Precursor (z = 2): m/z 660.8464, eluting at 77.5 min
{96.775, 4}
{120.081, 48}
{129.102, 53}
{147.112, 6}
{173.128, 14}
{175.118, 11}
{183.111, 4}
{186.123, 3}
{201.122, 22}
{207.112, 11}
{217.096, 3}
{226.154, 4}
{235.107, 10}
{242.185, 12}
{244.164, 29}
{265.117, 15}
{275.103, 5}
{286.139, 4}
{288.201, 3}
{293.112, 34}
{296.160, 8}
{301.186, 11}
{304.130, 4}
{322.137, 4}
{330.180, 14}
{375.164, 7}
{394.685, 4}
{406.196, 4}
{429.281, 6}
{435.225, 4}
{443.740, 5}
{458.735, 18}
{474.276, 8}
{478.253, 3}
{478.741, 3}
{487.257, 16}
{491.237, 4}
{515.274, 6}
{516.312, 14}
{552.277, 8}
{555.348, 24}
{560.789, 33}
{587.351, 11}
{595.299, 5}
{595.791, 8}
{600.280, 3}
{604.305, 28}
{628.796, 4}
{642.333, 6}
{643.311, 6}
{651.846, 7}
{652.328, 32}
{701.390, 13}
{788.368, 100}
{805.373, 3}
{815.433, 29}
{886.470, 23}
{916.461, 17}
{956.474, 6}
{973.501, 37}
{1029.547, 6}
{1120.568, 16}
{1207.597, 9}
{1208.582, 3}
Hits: {"ISFSANNASK[Carbamidomethyl]PK": "75%", "something else": "25%"}
Matched peaks:
120.081,immonium F
129.102,y1-H2O+
147.112,y1+
173.128,a2+
183.111,b2-H2O+
201.122,b2+
207.112,int(SF-CO)
217.096,int(SF-H2O)
226.154,y2-H2O+
235.107,int(SF)
244.164,y2+
304.130,int(SFS-H2O)
322.137,int(SFS)
330.180,b3-H2O+
429.281,y3+
435.225,b4+
443.740,y8++
478.253,y9-H2O++
478.741,y9-NH3++
487.257,y9++
516.312,y4+
552.277,y10-NH3++
560.789,y10++
587.351,y5+
595.299,y11-H2O++
595.791,y11-NH3++
604.305,y11++
651.846,parent-H2O++
652.328,parent-NH3++
701.390,y6+
805.373,b8+
815.433,y7+
886.470,y8+
956.474,y9-NH3+
973.501,y9+
1120.568,y10+
1207.597,y11+

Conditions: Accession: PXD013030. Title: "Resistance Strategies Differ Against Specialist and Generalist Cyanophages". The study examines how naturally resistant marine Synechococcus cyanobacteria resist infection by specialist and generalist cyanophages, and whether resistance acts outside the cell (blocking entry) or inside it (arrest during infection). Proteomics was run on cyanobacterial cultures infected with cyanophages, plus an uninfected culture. Sample conditions: organism: Synechococcus; treatment: cyanophage infection. The protein sample was treated with trypsin for digestion. Spectra were recorded on Q Exactive using HCD fragmentation.